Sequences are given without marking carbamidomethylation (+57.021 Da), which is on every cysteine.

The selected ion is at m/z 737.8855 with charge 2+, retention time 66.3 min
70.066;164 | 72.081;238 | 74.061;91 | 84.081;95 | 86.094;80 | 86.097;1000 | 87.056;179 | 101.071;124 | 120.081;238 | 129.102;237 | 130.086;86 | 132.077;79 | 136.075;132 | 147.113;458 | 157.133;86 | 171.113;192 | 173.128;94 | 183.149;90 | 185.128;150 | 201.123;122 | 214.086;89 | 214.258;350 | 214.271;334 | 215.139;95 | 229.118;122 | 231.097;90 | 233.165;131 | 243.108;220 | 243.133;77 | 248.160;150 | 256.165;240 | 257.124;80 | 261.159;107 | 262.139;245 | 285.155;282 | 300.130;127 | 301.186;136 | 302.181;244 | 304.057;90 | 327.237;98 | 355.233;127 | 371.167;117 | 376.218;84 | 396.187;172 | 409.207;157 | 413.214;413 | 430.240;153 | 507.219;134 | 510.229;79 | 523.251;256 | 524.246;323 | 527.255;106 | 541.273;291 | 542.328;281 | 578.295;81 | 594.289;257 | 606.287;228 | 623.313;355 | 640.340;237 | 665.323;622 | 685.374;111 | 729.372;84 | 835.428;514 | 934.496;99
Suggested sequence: LGNQQVGIAANFDK
Chance of being right: 99%
PTMs: none
Chemical formula: C64H103N19O21
Calculated monoisotopic mass: 1473.7576 Da
Backbone bonds with an ion: 11 of 13
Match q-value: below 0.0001
Source protein: Proteasome subunit beta (CNAG_00385, J9VEP5)
Precursor neutral mass: 1473.756 Da
Peak labels:
70.066;164 <n/a> | 72.081;238 <immonium V> | 74.061;91 <n/a> | 84.081;95 <immonium K-NH3> | 86.094;80 <n/a> | 86.097;1000 <immonium L/I> | 87.056;179 <immonium N> | 101.071;124 <immonium Q> | 120.081;238 <immonium F> | 129.102;237 <y1-H2O> | 130.086;86 <y1-NH3> | 132.077;79 <n/a> | 136.075;132 <n/a> | 147.113;458 <y1> | 157.133;86 <internal-IA-CO> | 171.113;192 <b2> | 173.128;94 <n/a> | 183.149;90 <n/a> | 185.128;150 <internal-IA> | 201.123;122 <n/a> | 214.086;89 <n/a> | 214.258;350 <n/a> | 214.271;334 <n/a> | 215.139;95 <n/a> | 229.118;122 <n/a> | 231.097;90 <n/a> | 233.165;131 <n/a> | 243.108;220 <internal-NQ> | 243.133;77 <n/a> | 248.160;150 <n/a> | 256.165;240 <internal-IAA> | 257.124;80 <internal-QQ> | 261.159;107 <n/a> | 262.139;245 <y2> | 285.155;282 <b3> | 300.130;127 <internal-GNQ> | 301.186;136 <n/a> | 302.181;244 <n/a> | 304.057;90 <n/a> | 327.237;98 <n/a> | 355.233;127 <n/a> | 371.167;117 <internal-NQQ> | 376.218;84 <n/a> | 396.187;172 <b4-NH3> | 409.207;157 <y3> | 413.214;413 <b4> | 430.240;153 <n/a> | 507.219;134 <n/a> | 510.229;79 <n/a> | 523.251;256 <y4> | 524.246;323 <b5-NH3> | 527.255;106 <n/a> | 541.273;291 <b5> | 542.328;281 <n/a> | 578.295;81 <n/a> | 594.289;257 <y5> | 606.287;228 <n/a> | 623.313;355 <b6-NH3> | 640.340;237 <b6> | 665.323;622 <y6> | 685.374;111 <n/a> | 729.372;84 <precursor-NH3^2> | 835.428;514 <y8> | 934.496;99 <y9>

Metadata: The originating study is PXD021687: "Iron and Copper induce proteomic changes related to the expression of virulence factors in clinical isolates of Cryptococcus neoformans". The sample derives from Cryptococcus neoformans VNI. For digestion, trypsin was used. Measured on Q Exactive HF.